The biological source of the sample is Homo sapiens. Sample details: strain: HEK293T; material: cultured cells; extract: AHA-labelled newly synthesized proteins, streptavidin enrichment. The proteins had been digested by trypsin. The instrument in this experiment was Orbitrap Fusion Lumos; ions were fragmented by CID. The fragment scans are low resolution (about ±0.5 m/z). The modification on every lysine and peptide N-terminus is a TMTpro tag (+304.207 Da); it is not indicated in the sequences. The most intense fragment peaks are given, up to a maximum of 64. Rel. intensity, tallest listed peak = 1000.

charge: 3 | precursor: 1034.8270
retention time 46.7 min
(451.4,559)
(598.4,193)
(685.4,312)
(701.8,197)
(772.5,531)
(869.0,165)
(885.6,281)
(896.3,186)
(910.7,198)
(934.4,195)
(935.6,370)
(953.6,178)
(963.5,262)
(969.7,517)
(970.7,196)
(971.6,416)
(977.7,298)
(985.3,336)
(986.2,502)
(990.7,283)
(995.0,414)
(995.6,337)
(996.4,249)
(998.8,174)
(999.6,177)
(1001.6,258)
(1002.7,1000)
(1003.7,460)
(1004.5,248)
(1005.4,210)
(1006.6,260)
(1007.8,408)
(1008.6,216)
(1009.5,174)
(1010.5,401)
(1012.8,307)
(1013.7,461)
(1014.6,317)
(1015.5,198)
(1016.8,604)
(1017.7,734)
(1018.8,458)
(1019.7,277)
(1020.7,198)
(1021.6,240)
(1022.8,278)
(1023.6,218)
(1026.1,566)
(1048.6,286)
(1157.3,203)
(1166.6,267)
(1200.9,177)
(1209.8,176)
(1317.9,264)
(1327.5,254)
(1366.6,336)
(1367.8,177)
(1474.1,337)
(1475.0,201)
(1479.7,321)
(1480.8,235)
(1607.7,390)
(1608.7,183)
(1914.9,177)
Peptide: NQDETEDTELQGM[Oxidation]NEYLSSFK, probability 0.99
Chemical formula: C119[13C]14H206N28[15N]4O50S
Monoisotopic mass: 3101.4632 Da
Taxon: Homo sapiens
Measured neutral mass: 3101.459 Da
Fragment ions: y_1 = 451.4, y_2 = 598.4, y_3 = 685.4, y_4 = 772.5, y_5 = 885.6, y_6 = 1048.6, y_12(2+) = 869.0, b_6 = 1021.6, b_9 = 1366.6, b_10 = 1479.7, b_11 = 1607.7, b_14(2+) = 963.5, b_18(2+) = 1209.8, b_20-H2O(2+) = 1317.9, b_9 13C = 1367.8, b_10 13C = 1480.8, b_11 13C = 1608.7